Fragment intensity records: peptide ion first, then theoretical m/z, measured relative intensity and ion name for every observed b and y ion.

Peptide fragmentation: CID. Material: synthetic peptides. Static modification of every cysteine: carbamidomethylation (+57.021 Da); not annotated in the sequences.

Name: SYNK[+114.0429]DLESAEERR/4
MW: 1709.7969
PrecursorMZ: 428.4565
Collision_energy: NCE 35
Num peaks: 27
166.114 3 y2(2+)
175.119 1 y1
230.635 7 y3(2+)
251.103 13 b2
292.811 1 y7(3+)
295.156 4 y4(2+)
304.145 7 b4(2+)
330.675 14 y5(2+)
331.220 5 y2
361.659 14 b5(2+)
365.146 2 b3
368.848 2 y9(3+)
374.191 44 y6(2+)
418.201 19 b6(2+)
438.712 62 y7(2+)
449.560 11 y10(3+)
460.263 3 y3
482.722 6 b7(2+)
487.574 100 y11(3+)
495.254 21 y8(2+)
526.238 1 b8(2+)
541.929 8 y12(3+)
552.768 18 y9(2+)
607.283 2 b4
626.278 1 b10(2+)
722.310 5 b5
835.394 1 b6

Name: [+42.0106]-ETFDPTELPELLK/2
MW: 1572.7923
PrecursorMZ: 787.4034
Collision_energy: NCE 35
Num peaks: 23
260.197 4 y2
273.108 7 b2
373.281 2 y3
420.177 5 b3
502.324 2 y4
520.305 30 y9(2+)
535.203 13 b4
577.819 4 y10(2+)
599.376 83 y5
632.256 3 b5
651.353 8 y11(2+)
701.877 69 y12(2+)
712.460 77 y6
733.304 6 b6
841.503 9 y7
862.346 23 b7
942.551 4 y8
975.431 47 b8
1039.603 100 y9
1154.630 40 y10
1301.699 3 y11
1314.610 5 b11
1427.694 21 b12

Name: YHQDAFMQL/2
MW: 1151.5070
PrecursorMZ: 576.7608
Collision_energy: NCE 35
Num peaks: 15
260.160 25 y2
301.130 3 b2
381.664 1 b6(2+)
391.201 19 y3
429.188 4 b3
447.184 28 b7(2+)
511.213 100 b8(2+)
538.269 10 y4
544.215 5 b4
609.307 1 y5
615.252 17 b5
762.321 53 b6
852.392 2 y7
893.361 43 b7
1021.420 9 b8

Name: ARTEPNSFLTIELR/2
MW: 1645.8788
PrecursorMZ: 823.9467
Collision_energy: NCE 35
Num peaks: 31
288.203 46 y2
329.193 3 b3
417.246 5 y3
452.220 1 b8(2+)
458.236 34 b4
508.762 2 b9(2+)
530.330 6 y4
555.289 1 b5
559.285 6 b10(2+)
595.332 6 y10(2+)
615.828 1 b11(2+)
631.377 8 y5
659.854 1 y11(2+)
669.331 8 b6
680.349 3 b12(2+)
736.891 2 b13(2+)
744.461 10 y6
756.363 9 b7
788.428 7 y13(2+)
891.530 8 y7
903.432 7 b8
978.562 14 y8
1016.516 14 b9
1092.605 6 y9
1117.564 9 b10
1189.658 100 y10
1230.648 14 b11
1318.700 7 y11
1359.690 88 b12
1419.748 14 y12
1472.774 18 b13

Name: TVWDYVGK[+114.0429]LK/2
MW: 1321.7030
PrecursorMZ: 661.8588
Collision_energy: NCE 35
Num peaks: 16
201.123 3 b2
260.197 5 y2
387.203 2 b3
468.761 2 y7(2+)
502.230 11 b4
532.264 2 b8(2+)
559.356 31 y4
561.801 100 y8(2+)
588.806 1 b9(2+)
611.335 5 y9(2+)
764.361 7 b6
821.383 16 b7
936.515 14 y7
1063.521 7 b8
1122.594 32 y8
1176.605 6 b9

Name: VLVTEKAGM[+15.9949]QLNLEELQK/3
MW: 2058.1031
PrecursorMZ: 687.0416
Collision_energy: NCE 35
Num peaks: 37
213.160 8 b2
275.171 1 y2
312.228 6 b3
371.229 1 b7(2+)
388.255 4 y3
399.740 2 b8(2+)
413.276 2 b4
437.237 3 y7(2+)
473.257 4 b9(2+)
517.298 8 y4
537.287 27 b10(2+)
542.318 10 b5
557.809 3 y9(2+)
593.829 17 b11(2+)
631.326 4 y10(2+)
646.341 21 y5
650.850 31 b12(2+)
659.837 9 y11(2+)
670.413 15 b6
707.392 35 b13(2+)
741.451 1 b7
759.425 24 y6
771.913 6 b14(2+)
798.472 3 b8
823.925 4 y14(2+)
836.435 6 b15(2+)
873.468 26 y7
874.448 56 y15(2+)
892.977 7 b16(2+)
923.983 100 y16(2+)
945.507 1 b9
957.006 28 b17(2+)
980.525 4 y17(2+)
986.552 4 y8
1073.566 3 b10
1114.610 3 y9
1186.650 2 b11

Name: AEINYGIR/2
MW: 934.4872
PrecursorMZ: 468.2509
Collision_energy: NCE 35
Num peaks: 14
175.119 7 y1
201.087 53 b2
288.203 5 y2
314.171 16 b3
345.224 37 y3
368.211 33 y6(2+)
428.214 10 b4
432.732 4 y7(2+)
508.288 25 y4
591.277 12 b5
622.331 65 y5
648.299 2 b6
735.415 100 y6
761.383 5 b7

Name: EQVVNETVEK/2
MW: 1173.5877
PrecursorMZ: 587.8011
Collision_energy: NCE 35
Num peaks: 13
258.108 6 b2
276.155 7 y2
357.177 3 b3
375.224 5 y3
456.245 2 b4
459.251 8 y8(2+)
476.271 16 y4
570.288 21 b5
605.314 20 y5
719.357 100 y6
800.378 2 b7
818.425 44 y7
917.494 21 y8

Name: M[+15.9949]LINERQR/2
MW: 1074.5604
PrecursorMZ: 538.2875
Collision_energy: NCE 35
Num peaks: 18
175.119 31 y1
261.127 19 b2
303.178 25 y2
351.686 6 y5(2+)
374.211 31 b3
387.202 12 b6(2+)
408.228 38 y6(2+)
451.232 19 b7(2+)
459.279 100 y3
464.770 25 y7(2+)
488.254 31 b4
588.321 12 y4
617.296 38 b5
702.364 6 y5
773.397 12 b6
815.448 12 y6
901.456 31 b7
928.532 19 y7

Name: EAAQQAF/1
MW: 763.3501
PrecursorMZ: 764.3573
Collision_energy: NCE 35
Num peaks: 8
272.124 3 b3
365.182 6 y3
400.183 4 b4
493.241 12 y4
528.241 21 b5
564.278 56 y5
599.278 100 b6
635.315 2 y6

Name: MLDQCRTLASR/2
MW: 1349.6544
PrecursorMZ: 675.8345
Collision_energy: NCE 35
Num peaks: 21
245.132 3 b2
262.151 2 y2
333.188 3 y3
352.214 1 y6(2+)
360.159 2 b3
432.229 3 y7(2+)
446.272 5 y4
488.217 6 b4
496.259 100 y8(2+)
545.263 5 b9(2+)
547.320 9 y5
553.772 12 y9(2+)
588.779 3 b10(2+)
610.314 2 y10(2+)
648.248 10 b5
804.349 4 b6
905.397 2 b7
991.510 1 y8
1018.481 3 b8
1089.518 13 b9
1176.550 7 b10

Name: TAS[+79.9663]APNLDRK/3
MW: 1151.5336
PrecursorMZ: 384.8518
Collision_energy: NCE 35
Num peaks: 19
147.113 2 y1
152.111 8 y2(2+)
173.092 27 b2
266.166 3 y4(2+)
303.214 6 y2
323.188 3 y5(2+)
340.090 5 b3
371.714 20 y6(2+)
407.233 19 y7(2+)
411.128 2 b4
418.241 7 y3
490.732 100 y8(2+)
503.721 4 b9(2+)
508.180 1 b5
526.250 11 y9(2+)
531.325 18 y4
622.223 3 b6
645.368 1 y5
850.334 2 b8

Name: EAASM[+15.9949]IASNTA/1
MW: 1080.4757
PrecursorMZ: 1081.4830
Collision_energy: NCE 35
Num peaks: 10
506.192 3 b5
576.299 6 y6
619.276 24 b6
690.313 33 b7
723.334 4 y7
777.345 21 b8
810.366 9 y8
881.403 8 y9
891.388 35 b9
992.435 100 b10